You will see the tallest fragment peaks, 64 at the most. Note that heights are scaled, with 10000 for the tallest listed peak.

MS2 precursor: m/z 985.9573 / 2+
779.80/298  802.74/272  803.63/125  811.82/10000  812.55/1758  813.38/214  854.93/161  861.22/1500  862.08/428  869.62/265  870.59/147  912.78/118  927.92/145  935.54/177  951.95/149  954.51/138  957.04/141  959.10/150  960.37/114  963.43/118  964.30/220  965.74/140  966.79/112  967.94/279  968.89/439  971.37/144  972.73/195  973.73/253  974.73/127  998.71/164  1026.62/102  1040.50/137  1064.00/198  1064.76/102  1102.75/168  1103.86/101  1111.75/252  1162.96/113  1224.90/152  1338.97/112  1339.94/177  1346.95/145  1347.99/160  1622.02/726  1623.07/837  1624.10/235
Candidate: SYVPGENLLEW(diox)LM(ox)DEK (prob. 35%); other (prob. 65%)
Precursor neutral mass: 1969.900 Da
Peak labels: 869.62 (y6); 1111.75 (y8); 1622.02 (y13); 811.82 (y13^2); 861.22 (y14^2); 973.73 (b9); 802.74 (y13-H2O^2); 870.59 (y6 13C); 974.73 (b9 13C); 1623.07 (y13 13C)

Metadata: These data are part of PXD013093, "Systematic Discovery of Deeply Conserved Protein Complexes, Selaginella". Taxon: Selaginella moellendorffii. Sample details: run type: fraction series; material: green tissue; extract: native protein extract, size exclusion chromatography; fraction: SEC fraction 05. Digestion enzyme: trypsin. Instrument: Orbitrap Fusion Lumos. Fragment m/z values are accurate only to about 0.5.